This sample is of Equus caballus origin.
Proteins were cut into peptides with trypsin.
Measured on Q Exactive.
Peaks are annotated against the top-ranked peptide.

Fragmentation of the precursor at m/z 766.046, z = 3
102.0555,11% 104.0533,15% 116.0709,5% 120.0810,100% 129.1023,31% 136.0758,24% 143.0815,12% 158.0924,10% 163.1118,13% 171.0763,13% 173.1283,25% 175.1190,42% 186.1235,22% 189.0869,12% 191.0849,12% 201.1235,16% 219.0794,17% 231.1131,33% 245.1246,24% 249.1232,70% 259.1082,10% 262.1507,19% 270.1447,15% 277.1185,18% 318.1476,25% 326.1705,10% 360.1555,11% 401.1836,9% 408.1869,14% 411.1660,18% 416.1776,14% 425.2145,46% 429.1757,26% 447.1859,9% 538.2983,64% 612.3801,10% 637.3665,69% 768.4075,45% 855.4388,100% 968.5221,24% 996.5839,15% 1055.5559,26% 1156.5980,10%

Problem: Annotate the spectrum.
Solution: a1 102.0555, M immonium 104.0533, F immonium 120.0810, Y immonium 136.0758, y1-NH3 158.0924, internal-TS-H2O 171.0763, internal-SL-CO 173.1283, y1 175.1190, internal-GK 186.1235, internal-TS 189.0869, internal-SM-CO 191.0849, internal-SL 201.1235, internal-SM 219.0794, y2-NH3 245.1246, a2 249.1232, b2-H2O 259.1082, y2 262.1507, b2 277.1185, internal-SMV 318.1476, b3-H2O 360.1555, y3-NH3 408.1869, internal-GKDD 416.1776, y3 425.2145, b4-H2O 447.1859, y4 538.2983, y5 637.3665, y6 768.4075, y7 855.4388, y8 968.5221, y9 1055.5559, y10 1156.5980

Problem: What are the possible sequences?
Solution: EFTSLGKDDFTSLSMVLYSR
Match confidence: confident, 99%

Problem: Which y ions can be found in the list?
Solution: y1, y2, y3, y4, y5, y6, y7, y8, y9 and y10.

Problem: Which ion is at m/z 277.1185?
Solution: m/z: 277.1185 | Ion: b2 | Description: the first 2 residues (EF), charge 1+

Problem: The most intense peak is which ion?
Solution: m/z 855.4388 is due to y7, that is, the last 7 residues (SMVLYSR), charge 1+.